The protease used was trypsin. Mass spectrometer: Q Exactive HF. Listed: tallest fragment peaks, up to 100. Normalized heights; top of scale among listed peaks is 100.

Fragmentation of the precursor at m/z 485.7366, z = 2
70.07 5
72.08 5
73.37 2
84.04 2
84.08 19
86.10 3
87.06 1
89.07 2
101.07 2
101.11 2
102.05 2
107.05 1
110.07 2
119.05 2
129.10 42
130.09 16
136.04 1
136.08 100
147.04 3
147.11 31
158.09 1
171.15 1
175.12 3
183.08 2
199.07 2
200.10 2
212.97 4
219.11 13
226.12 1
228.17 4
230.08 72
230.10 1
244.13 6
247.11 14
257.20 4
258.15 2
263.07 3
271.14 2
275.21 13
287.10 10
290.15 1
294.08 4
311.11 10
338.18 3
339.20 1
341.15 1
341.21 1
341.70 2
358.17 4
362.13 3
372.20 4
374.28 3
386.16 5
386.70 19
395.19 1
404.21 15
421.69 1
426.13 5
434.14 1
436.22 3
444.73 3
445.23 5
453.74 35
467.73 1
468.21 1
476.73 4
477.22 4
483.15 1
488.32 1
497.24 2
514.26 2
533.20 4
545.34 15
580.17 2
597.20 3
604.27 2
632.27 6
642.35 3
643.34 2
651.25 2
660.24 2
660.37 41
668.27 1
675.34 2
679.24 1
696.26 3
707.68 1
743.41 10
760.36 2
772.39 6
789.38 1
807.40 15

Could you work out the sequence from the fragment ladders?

For precursor m/z 485.7366 and charge 2+: neutral mass 969.459 Da.

y fragments, read from the C-terminus, starting with one water and one proton (19.018):
y1 147.11: +128.09 = K
y2 275.21: +128.10 = K
y3 374.28: +99.07 = V
y4 488.32: +114.04 = N
y5 545.34: +57.02 = G
y6 660.37: +115.03 = D
y7 807.40: +147.03 = M(+15.99)
From the last y ion to the whole peptide (MH+): 163.07 = Y

b ladder as read from the N-terminus, with a proton (1.007) as the base:
b2 311.11: +310.10 = a mass that would fit M(+15.99) + Y
b3 426.13: +115.02 = D
b4 483.15: +57.02 = G
b5 597.20: +114.05 = N
b6 696.26: +99.06 = V
Final b -> MH+ less water: 256.20 = maybe K + K

The spectrum is assigned to YM[Oxidation]DGNVKK, calculated mass 969.459 Da.

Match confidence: 0.99
Fragment matches: Y immonium 136.08, y1-H2O 129.10, y6 660.37, prec-CH4SO++ 453.74, y1 147.11, K-NH3 immonium 84.08, y1-NH3 130.09, y5 545.34, y7++ 404.21, y7 807.40, b2-CH4SO 247.11, y2 275.21, b2 311.11, y7-CH4SO 743.41, int. DGN 287.10, b6-CH4SO 632.27, int. DGNV 386.16, b3 426.13, V immonium 72.08, y2-H2O 257.20, y7-CH4SO++ 372.20, prec-H2O++ 476.73, int. VK 228.17, prec-NH3++ 477.22, b5-CH4SO 533.20, b5 597.20, b6 696.26, y6-H2O 642.35, b3-CH4SO 362.13, int. M[Oxidation]D 263.07, y3 374.28, K immonium 101.11, y6-NH3 643.34, int. GNV 271.14, b7-CH4SO 760.36, b5-NH3 580.17, int. M[Oxidation]DGN 434.14, b6-NH3 679.24, a6 668.27, N immonium 87.06, y4 488.32, b4 483.15